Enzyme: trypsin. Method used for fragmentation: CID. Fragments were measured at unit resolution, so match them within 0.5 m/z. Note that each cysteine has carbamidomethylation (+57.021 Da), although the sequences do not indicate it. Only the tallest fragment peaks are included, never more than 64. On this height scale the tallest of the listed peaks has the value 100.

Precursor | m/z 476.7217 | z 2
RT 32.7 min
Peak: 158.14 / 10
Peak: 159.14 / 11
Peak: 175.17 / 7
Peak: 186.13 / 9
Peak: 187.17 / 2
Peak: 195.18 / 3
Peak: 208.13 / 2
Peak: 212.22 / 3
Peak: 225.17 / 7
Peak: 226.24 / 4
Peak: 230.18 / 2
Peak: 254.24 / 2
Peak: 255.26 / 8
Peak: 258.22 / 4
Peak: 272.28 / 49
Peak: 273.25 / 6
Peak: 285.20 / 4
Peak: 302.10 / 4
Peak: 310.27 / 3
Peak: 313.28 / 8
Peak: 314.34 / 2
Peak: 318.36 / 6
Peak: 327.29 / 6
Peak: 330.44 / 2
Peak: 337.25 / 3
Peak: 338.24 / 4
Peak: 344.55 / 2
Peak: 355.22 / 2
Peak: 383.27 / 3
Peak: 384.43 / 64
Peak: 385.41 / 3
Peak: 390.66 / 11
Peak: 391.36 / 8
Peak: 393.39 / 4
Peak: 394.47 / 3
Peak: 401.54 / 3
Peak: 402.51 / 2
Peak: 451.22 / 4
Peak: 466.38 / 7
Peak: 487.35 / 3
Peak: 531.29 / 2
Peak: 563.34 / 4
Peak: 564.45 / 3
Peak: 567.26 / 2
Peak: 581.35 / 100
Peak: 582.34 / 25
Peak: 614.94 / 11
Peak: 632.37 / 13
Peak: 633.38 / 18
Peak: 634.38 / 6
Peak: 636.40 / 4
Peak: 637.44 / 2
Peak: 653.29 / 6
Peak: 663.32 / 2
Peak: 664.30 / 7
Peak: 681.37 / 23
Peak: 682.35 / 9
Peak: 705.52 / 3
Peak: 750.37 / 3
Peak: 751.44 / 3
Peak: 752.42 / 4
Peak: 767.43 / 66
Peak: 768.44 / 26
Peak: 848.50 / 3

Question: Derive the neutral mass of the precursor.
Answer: M = (m/z − 1.00728) × 2 = 951.429 Da.

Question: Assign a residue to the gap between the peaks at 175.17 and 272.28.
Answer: They sit 97.11 apart, and that matches proline (P) (residue mass 97.05).

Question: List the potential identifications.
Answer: NAWDGHPR (very high, 99%)

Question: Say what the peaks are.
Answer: 158.14 [a2 or y1-NH3], 159.14 [W immonium], 175.17 [y1], 186.13 [b2], 254.24 [y2-H2O], 255.26 [y2-NH3], 272.28 [y2], 355.22 [b3-NH3], 384.43 [y6++], 391.36 [y3-H2O], 466.38 [y4], 487.35 [b4], 563.34 [y5-H2O], 581.35 [y5], 582.34 [y5 iso1], 653.29 [a6], 663.32 [b6-H2O], 664.30 [b6-NH3], 681.37 [b6], 682.35 [b6 iso1], 767.43 [y6], 768.44 [y6 iso1]

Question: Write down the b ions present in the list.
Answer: b2, b4 and b6.